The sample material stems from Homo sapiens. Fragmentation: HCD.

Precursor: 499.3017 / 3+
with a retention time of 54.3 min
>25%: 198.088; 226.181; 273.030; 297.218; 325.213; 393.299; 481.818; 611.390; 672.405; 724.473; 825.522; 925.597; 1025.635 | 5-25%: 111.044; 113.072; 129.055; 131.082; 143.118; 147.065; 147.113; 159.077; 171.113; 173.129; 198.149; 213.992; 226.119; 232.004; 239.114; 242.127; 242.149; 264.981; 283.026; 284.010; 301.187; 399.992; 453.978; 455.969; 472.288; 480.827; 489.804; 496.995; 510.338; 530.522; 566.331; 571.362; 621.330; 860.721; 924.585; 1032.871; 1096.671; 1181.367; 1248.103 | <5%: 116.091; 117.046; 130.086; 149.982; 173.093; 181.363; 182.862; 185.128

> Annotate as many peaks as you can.
  147.113 y1
  510.338 y4
  611.390 y5
  724.473 y6
  825.522 y7
  924.585 y8
  1025.635 y9
  1096.671 y10
  159.077 b2
  130.086 y1-NH3
  198.088 b3-H2O
  131.082 a2
  242.149 int GLA

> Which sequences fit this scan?
ASGLAATVTITHLLK
Est. probability: 99%
Not ruled out: none in contention

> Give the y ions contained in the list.
y1, y4, y5, y6, y7, y8, y9 and y10.

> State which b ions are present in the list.
b2.